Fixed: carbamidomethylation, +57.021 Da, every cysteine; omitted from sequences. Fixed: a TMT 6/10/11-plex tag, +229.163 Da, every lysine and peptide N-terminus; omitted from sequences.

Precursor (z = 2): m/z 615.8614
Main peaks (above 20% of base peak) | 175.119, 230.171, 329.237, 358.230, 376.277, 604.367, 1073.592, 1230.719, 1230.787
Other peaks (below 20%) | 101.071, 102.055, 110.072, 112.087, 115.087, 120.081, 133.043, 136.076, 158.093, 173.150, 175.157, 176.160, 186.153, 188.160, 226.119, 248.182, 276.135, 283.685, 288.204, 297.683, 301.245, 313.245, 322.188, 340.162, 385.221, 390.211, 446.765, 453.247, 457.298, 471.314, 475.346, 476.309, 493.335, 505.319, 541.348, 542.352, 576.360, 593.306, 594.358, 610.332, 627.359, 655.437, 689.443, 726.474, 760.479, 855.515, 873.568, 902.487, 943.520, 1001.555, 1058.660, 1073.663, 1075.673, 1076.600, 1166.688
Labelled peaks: y1 = 175.119, y2 = 288.204, y5 = 627.359, y7 = 902.487, b1 = 329.237, b2 = 476.309, b3 = 604.367, b6 = 943.520, y1-NH3 = 158.093, y3-NH3 = 385.221, y5-NH3 = 610.332, a1 = 301.245, precursor = 1230.719, internal PQN = 340.162, internal PQNL = 453.247, Imm-Q = 101.071, Imm-R-NH3 = 112.087, Imm-F = 120.081, whole tag = 230.171
Proposed peptides:
1) VFQPQNLR	fairly confident, 95%
Modifications: only the fixed ones; Molecular formula: C53[13C]4H92N15[15N]O14; Matched intensity: 51%; Bond coverage: 5 of 7; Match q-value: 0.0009; Source protein: Probable proline--tRNA ligase, mitochondrial (PARS2, Q7L3T8); Residues: 45-52; Protein's organism: Homo sapiens; Observed mass: 1229.708 Da; Order not shown by the fragments: P4-N6

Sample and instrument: The origin of the sample is Homo sapiens. The sample: strain: iPSC line with NKX2-1 GFP and SFTPC tdTomato reporters; material: iPSC-derived alveolar epithelial type 2 cells; genotype: doxycycline-inducible KRAS G12D in AAVS1; extract: whole proteome; tmt mix: doxycycline vs vehicle. Proteins were subjected to digestion with trypsin. The peptides were measured on Q Exactive HF-X. Fragments with a clear isotope pattern were recalculated as singly charged ions.